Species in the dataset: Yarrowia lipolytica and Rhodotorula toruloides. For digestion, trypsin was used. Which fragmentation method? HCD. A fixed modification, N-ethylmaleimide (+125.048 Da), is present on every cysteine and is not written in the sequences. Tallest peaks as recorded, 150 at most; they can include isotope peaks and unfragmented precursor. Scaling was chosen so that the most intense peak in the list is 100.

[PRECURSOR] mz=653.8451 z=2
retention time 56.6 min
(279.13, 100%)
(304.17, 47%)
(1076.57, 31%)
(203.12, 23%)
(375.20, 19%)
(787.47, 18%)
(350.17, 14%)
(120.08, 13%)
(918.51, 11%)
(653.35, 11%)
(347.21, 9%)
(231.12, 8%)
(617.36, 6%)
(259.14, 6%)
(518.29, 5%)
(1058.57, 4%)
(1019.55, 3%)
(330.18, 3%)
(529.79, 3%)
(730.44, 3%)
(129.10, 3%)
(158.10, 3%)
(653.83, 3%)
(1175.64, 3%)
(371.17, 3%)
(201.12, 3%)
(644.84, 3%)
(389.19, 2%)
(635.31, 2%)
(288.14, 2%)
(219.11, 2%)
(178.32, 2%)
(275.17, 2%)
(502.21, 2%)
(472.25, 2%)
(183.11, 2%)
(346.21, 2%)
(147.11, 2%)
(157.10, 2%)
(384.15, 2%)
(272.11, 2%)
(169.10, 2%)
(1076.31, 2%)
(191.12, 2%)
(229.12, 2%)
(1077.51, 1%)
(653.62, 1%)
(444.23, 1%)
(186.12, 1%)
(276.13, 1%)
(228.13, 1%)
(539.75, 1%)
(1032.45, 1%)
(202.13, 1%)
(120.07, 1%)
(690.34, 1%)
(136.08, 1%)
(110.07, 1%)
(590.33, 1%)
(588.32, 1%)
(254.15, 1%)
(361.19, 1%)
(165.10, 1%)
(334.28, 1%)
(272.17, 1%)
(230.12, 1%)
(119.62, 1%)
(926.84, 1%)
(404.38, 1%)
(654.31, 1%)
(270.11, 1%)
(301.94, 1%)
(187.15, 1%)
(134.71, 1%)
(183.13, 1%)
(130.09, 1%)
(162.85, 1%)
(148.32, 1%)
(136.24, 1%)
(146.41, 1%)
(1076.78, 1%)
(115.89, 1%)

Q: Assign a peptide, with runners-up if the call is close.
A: MVGTMGLVTAAGAK
Probability: 0.99
Runners-up: none in contention

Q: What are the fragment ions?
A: [(129.10, "y1-H2O+"), (130.09, "y1-NH3+"), (147.11, "y1+"), (201.12, "y2-NH3+"), (203.12, "a2+"), (231.12, "b2+"), (275.17, "y3+"), (288.14, "b3+"), (346.21, "y4+"), (371.17, "b4-H2O+"), (389.19, "b4+"), (502.21, "b5-H2O+"), (518.29, "y6+"), (529.79, "y12-H2O++"), (588.32, "y13++"), (617.36, "y7+"), (644.84, "prec-H2O++"), (730.44, "y8+"), (787.47, "y9+"), (918.51, "y10+"), (1019.55, "y11+"), (1058.57, "y12-H2O+"), (1076.57, "y12+"), (1175.64, "y13+")]

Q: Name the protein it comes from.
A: Cytochrome b-c1 complex subunit Rieske, mitochondrial (Rt10032_c17g5868, A0A511KNC9, Rhodotorula toruloides), residues 132 to 145 (other genes whose proteins hold it: 2).